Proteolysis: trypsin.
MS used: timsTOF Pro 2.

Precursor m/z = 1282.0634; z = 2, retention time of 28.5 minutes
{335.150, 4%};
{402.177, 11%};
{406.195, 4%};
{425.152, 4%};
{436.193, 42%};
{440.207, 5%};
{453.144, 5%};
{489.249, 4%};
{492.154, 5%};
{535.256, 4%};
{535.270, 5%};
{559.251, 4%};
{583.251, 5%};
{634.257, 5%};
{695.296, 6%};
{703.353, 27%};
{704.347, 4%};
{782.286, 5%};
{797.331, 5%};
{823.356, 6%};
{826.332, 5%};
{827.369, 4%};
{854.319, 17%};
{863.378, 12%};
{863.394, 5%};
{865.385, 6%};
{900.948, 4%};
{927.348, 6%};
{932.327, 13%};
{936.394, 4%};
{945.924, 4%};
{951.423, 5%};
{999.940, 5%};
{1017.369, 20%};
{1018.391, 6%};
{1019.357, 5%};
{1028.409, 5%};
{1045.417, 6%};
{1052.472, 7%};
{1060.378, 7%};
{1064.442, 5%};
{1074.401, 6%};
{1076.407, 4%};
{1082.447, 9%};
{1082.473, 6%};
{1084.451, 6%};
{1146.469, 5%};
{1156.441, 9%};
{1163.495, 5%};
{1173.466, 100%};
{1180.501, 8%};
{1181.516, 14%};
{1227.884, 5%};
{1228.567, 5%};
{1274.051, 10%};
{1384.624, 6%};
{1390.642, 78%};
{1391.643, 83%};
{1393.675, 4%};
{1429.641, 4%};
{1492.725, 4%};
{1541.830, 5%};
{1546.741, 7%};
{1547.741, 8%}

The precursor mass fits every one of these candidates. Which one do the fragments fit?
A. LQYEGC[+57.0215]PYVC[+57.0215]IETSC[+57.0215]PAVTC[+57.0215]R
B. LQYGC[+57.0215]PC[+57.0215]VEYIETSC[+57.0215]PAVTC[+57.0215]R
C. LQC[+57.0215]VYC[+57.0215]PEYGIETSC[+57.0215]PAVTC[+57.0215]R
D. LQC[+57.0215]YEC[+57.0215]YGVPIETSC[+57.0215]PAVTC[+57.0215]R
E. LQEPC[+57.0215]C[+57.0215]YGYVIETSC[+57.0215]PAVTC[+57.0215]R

D, i.e. LQC[+57.0215]YEC[+57.0215]YGVPIETSC[+57.0215]PAVTC[+57.0215]R. Matched b and y ions stand at 6 for A, 6 for B, 7 for C, 14 for D and 6 for E.

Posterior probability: 99%
Annotated peaks: 335.15 = y(2) | 402.18 = b(3) | 436.19 = y(3) | 453.14 = C[+57.0215]YE internal | 535.27 = y(4) | 703.35 = y(6) | 854.32 = b(6) | 863.39 = y(7) | 999.94 = y(17)^2 | 1017.37 = b(7) | 1074.40 = b(8) | 1156.44 = b(9)-NH3 | 1163.50 = y(10)-NH3 | 1173.47 = b(9) | 1180.50 = y(10) | 1390.64 = y(12) | 1391.64 = y(12)+i | 1546.74 = y(14) | 1547.74 = y(14)+i